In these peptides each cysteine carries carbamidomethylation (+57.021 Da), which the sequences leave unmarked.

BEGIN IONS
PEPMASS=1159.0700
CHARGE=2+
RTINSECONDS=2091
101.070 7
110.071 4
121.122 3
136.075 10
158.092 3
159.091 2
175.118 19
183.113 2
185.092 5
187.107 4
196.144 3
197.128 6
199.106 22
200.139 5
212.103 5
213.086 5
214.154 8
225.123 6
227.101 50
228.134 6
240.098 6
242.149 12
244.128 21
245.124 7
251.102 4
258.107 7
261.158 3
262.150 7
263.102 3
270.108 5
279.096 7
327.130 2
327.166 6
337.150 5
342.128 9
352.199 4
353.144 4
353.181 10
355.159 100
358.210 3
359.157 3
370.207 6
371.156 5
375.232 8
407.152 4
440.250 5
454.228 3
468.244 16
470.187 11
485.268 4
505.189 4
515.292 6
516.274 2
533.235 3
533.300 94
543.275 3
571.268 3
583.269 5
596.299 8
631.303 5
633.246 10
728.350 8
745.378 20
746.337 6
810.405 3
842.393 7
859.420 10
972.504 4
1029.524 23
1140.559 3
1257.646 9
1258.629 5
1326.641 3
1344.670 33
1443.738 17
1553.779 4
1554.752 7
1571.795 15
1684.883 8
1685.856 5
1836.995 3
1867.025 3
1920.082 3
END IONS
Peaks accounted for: 101.070 [imm(Q)], 136.075 [imm(Y)], 158.092 [y1-NH3], 175.118 [y1], 185.092 [int. DP-CO], 187.107 [int. VS], 199.106 [int. PE-CO], 200.139 [int. QV-CO], 212.103 [int. NP], 213.086 [int. DP], 214.154 [int. QI-CO], 227.101 [int. PE], 228.134 [int. QV], 240.098 [int. EQ-H2O], 242.149 [int. QI], 245.124 [y2-NH3], 251.102 [a2], 258.107 [int. EQ], 262.150 [y2], 270.108 [int. PDG], 279.096 [b2], 327.130 [int. NPD], 337.150 [int. PEQ-H2O], 342.128 [int. DPE], 355.159 [int. PEQ], 358.210 [y3-NH3], 370.207 [int. QIQ], 371.156 [int. PDGT], 375.232 [y3], 468.244 [int. PEQI], 470.187 [int. DPEQ], 505.189 [b4], 515.292 [y5-H2O], 516.274 [y5-NH3], 533.300 [y5], 571.268 [y11-NH3^2], 596.299 [int. PEQIQ], 631.303 [y6-NH3], 633.246 [b5], 728.350 [y7-NH3], 745.378 [y7], 746.337 [b6], 842.393 [y8-NH3], 859.420 [y8], 972.504 [y9], 1029.524 [y10], 1140.559 [y11-H2O], 1257.646 [y12], 1326.641 [y13-H2O], 1344.670 [y13], 1443.738 [y14], 1553.779 [y15-H2O], 1554.752 [b14-H2O], 1571.795 [y15], 1684.883 [y16]
Proposed peptide: YDPEQIQVSVEGLNPDGTLSR (confident, 99%)
Modifications: none | Theoretical neutral mass: 2316.1234 Da | Intensity explained: 84% | Backbone bonds with an ion: 15 of 20 | Residues the ladder does not order: Y1-D2, P3-E4, V10-E11, P15-D16, G17-T18

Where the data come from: The study covers Rattus norvegicus and Clonorchis sinensis. Proteome characterisation of adult Clonorchis sinensis liver flukes, a carcinogenic parasite, to find excretory-secretory products, tegument proteins and outer surface proteins. Three fractions were each analysed once: 6-h culture supernatant, sequentially extracted tegument, and surface-biotinylated proteins purified by streptavidin. The sample: time: adult stage. Peptides were produced with trypsin as the protease. Acquisition instrument: LTQ Orbitrap Elite.